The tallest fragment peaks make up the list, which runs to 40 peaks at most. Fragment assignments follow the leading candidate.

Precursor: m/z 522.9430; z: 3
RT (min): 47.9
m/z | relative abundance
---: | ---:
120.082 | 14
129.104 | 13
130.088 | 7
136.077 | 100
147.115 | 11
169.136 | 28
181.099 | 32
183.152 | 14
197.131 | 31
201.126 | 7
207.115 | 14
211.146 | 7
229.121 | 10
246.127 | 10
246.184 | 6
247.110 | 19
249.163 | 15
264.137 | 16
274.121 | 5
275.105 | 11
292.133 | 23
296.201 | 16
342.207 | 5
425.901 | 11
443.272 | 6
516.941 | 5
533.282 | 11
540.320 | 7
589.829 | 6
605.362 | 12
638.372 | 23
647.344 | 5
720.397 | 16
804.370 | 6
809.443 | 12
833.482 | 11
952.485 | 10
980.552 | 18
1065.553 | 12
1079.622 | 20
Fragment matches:
| m/z | ion |
|---|---|
| 147.115 | y1 +K |
| 246.184 | y2 +V |
| 197.131 | y3++ +F |
| 540.320 | y4 +F |
| 1065.553 | y9 |
| 533.282 | y9++ |
| 425.901 | y11+++ +PL |
| 292.133 | b2 +QY |
| 129.104 | y1-H2O |
| 130.088 | y1-NH3 |
| 274.121 | b2-H2O |
| 275.105 | b2-NH3 |
| 264.137 | a2 |
| 516.941 | p-H2O+++ |
| 183.152 | internal PL-CO |
| 211.146 | internal PL |
| 120.082 | imm. F |
| 136.077 | imm. Y |
Peptide call: QYPLTGTEHFFVK
ID confidence: confident
Modifications: none
Monoisotopic mass: 1565.7878 Da
Precursor mass error: +12.3 ppm
Cleavages seen: 6 of 12
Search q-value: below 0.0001
From protein: GNAT family N-acetyltransferase (KIJ07_04635, A0ABS7V443)
Probable co-eluting peptide: YQPVVFLDATTGKK, charge 3, m/z 522.96; its peaks: y7 720.397, y8 833.482, y9 980.552, y10 1079.622

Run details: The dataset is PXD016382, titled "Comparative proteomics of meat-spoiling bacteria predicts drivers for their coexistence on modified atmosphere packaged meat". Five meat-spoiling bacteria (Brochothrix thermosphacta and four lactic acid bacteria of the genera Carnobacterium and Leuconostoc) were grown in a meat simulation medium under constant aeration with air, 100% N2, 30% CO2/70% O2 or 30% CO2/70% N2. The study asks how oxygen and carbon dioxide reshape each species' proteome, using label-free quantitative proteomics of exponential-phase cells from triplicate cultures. Sample conditions: material: bacterial cells; medium: meat simulation medium; time: exponential growth phase. Protease for the digest: trypsin. How were the spectra acquired? On Q Exactive HF-X, using HCD.